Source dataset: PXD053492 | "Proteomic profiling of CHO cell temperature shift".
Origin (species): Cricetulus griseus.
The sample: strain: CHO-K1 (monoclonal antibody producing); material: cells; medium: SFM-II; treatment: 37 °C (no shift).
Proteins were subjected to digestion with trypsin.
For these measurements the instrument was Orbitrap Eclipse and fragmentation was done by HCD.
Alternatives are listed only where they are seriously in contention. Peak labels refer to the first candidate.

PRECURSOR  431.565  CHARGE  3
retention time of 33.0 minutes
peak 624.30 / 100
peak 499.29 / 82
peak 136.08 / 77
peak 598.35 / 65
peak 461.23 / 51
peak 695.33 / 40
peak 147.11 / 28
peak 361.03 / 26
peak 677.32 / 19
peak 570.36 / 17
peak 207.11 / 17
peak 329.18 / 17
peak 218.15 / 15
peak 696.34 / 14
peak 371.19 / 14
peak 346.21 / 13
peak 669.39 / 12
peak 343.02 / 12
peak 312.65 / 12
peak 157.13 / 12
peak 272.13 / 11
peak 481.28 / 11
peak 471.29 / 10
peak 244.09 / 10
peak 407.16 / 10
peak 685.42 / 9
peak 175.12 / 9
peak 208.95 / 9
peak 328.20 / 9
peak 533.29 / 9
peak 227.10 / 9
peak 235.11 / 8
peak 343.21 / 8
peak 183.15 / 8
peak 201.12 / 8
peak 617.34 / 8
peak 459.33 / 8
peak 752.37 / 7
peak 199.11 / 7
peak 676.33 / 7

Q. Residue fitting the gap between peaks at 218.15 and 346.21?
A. They sit 128.06 apart, and that matches glutamine (Q) (residue mass 128.06).

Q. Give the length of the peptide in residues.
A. Its length is 12 residues.

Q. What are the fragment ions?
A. 147.11: y1+ +K | 218.15: y2+ +A | 346.21: y3+ +Q | 461.23: y4+ +D | 624.30: y5+ +Y | 312.65: y5++ | 695.33: y6+ +A | 499.29: b5+ | 598.35: b6+ +V | 669.39: b7+ +A | 201.12: y2-NH3+ | 328.20: y3-H2O+ | 329.18: y3-NH3+ | 677.32: y6-H2O+ | 481.28: b5-H2O+ | 471.29: a5+ | 570.36: a6+ | 207.11: AY-CO internal | 235.11: AY internal | 244.09: DQ internal | 272.13: VGD internal | 371.19: VVGD internal | 407.16: YDQ internal | 136.08: immonium Y

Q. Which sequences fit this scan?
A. KVVGDVAYDQAK - 99%

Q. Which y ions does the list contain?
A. y1, y2, y3, y4, y5 and y6.

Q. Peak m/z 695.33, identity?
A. mz=695.33; ion=y6+; description=the last 6 residues (AYDQAK), charge 1+

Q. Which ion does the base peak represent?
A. It is y5+ at m/z 624.30: the last 5 residues (YDQAK), charge 1+.